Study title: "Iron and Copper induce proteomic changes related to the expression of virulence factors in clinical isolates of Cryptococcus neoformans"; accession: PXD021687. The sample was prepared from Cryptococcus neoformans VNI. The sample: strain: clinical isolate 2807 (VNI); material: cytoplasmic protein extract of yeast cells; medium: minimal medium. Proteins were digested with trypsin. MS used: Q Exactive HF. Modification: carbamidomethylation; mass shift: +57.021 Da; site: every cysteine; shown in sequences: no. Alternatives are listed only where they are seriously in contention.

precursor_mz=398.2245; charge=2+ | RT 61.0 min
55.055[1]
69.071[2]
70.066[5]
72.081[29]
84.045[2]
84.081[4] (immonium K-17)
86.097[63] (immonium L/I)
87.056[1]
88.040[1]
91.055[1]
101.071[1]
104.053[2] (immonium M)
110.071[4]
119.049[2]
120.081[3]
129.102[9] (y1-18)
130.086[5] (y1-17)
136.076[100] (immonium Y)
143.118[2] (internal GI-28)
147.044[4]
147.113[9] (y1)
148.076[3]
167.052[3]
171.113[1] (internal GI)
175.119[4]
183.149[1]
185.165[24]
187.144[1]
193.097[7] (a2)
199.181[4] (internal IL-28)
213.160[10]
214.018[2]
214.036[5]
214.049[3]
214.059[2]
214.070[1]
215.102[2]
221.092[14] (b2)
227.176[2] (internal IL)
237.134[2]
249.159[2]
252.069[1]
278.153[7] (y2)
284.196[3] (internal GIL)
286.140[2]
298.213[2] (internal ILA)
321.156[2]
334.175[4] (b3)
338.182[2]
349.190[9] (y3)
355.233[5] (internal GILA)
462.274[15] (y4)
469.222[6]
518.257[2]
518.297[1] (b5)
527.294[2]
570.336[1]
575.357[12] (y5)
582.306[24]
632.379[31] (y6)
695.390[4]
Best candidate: YGILAMK, probability 99%
Mods: none
Formula: C37H62N8O9S
Calculated monoisotopic mass: 794.4360 Da
Mass error: -2.0 ppm
Cleavages seen: 6 of 6
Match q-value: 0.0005
Organism: Cryptococcus neoformans
Stretches of unproven order: none